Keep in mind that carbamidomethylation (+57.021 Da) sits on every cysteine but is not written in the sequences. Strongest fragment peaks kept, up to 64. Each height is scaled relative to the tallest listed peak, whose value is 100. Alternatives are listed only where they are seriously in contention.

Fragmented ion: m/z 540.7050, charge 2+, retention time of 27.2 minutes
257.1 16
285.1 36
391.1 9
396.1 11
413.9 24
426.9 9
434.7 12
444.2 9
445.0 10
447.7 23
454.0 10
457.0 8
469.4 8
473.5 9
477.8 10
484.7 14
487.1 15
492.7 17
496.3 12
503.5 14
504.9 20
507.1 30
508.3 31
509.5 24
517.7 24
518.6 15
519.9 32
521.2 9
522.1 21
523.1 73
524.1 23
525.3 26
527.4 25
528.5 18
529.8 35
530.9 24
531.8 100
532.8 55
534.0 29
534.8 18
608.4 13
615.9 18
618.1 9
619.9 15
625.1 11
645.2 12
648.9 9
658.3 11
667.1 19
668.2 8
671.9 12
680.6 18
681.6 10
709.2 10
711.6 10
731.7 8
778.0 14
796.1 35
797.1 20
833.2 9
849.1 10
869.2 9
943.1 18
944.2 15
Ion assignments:
257.1,a(2)
285.1,b(2)
396.1,b(3)-H2O
413.9,b(3)
531.8,precursor-H2O++
667.1,y(5)
668.2,y(5) isotope
796.1,y(6)
797.1,y(6) isotope
943.1,y(7)
Peptide: HFEMYCGH
Chance of being right: 95%
Mods: only the fixed ones
Elemental formula: C47H61N13O13S2
Theoretical neutral mass: 1079.3953 Da
Mass error: +0.1 ppm
Share of listed intensity explained: 23%
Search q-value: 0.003
Neutral mass: 1079.395 Da
Cleavage: one end was not made by the enzyme
Order not shown by the fragments: M4-H8

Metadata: Proteolytic enzyme: trypsin. The peptide ions were fragmented by CID. MS2 resolution: low (0.5 m/z tolerance).